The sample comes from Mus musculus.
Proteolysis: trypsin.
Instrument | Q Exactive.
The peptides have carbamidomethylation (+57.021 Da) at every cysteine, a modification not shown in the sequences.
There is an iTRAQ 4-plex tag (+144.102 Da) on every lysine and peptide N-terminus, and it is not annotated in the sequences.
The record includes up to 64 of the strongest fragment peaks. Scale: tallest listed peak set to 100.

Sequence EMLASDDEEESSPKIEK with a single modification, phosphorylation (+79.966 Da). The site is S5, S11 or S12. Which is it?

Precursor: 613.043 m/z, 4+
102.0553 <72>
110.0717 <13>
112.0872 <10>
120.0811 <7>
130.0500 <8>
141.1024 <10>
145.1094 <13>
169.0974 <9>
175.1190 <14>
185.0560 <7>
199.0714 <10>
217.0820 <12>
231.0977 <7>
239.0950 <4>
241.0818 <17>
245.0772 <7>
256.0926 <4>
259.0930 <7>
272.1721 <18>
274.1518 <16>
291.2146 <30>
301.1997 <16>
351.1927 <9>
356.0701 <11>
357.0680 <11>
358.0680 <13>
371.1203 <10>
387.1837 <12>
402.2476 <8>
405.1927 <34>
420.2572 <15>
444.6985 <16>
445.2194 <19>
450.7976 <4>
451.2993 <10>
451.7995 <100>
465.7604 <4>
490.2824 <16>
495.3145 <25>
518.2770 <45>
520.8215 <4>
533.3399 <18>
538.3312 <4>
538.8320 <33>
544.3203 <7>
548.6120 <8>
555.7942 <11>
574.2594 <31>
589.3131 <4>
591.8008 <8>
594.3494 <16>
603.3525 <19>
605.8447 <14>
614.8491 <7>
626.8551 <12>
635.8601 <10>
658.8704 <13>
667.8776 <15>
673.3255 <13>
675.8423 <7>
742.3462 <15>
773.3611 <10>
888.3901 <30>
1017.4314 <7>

What is seen for y7++ at 538.8320, y8++ at 603.3525 and y9++ at 667.8776 fits S5 and does not fit S11. The ions y6++ at 495.3145, y7++ at 538.8320 and y8++ at 603.3525 fit S5 and not S12. The site of modification is S5; the peptide is EMLAS(+79.97)DDEEESSPKIEK.

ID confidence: high
Marked peaks: 102.06 [immonium E] | 145.11 [whole tag] | 199.07 [int(ES-H2O)] | 217.08 [int(ES)] | 231.10 [int(EE-CO)] | 241.08 [int(EE-H2O)] | 245.08 [int(DE)] | 259.09 [int(EE)] | 274.15 [b1] | 291.21 [y1] | 387.18 [b2-H2O] | 402.25 [y2-H2O] | 405.19 [b2] | 420.26 [y2] | 451.80 [y5++] | 490.28 [a3] | 495.31 [y6++] | 518.28 [b3] | 533.34 [y3] | 538.83 [y7++] | 544.32 [int(SSPK)] | 589.31 [b4] | 594.35 [y8-H2O++] | 603.35 [y8++] | 658.87 [y9-H2O++] | 667.88 [y9++] | 773.36 [b6-H3PO4] | 888.39 [b7-H3PO4] | 1017.43 [b8-H3PO4]